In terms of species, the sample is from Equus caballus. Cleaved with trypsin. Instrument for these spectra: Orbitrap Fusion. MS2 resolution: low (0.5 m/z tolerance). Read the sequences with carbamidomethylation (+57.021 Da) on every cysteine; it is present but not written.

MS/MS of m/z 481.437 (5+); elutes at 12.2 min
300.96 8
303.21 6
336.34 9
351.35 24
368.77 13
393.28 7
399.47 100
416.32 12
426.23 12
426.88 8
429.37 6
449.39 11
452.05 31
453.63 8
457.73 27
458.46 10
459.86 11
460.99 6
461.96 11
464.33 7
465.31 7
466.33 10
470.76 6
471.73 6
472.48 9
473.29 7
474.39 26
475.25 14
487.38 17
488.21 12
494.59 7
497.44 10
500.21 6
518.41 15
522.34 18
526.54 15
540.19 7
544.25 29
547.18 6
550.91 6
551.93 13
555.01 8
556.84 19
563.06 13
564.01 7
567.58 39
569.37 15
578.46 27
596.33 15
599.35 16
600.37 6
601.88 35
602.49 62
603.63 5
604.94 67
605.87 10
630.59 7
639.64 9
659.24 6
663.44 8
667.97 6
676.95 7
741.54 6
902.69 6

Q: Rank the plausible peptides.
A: HYQAVHDAGNDSGHGGEALALKR, probability 99%

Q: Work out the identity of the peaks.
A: y12^3 399.47, b11^2 604.94, y18^3 602.49, b18^3 601.88, b17^3 578.46, y9^2 457.73, y17^3 556.84, y4 487.38, b5 599.35, y10^2 526.54, b6^2 368.77, b7^2 426.23, y3 416.32, b8^2 461.96, b14^3 497.44, y6^2 336.34, b2 or y5^2 300.96, y11^2 555.01, b13^2 676.95, y15^2 741.54, y2 303.21, b4 500.21

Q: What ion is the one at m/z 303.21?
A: m/z 303.21 corresponds to y2, i.e. the last 2 residues (KR), charge 1+.

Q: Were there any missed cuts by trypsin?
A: Cleavage did not occur after K22; the total is 1.

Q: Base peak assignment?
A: Ion y12^3 is the peak at m/z 399.47: the last 12 residues (SGHGGEALALKR), charge 3+.

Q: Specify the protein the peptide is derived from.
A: Early endosome antigen 1 (EEA1, A0A3Q2IC79), residues 101 to 123.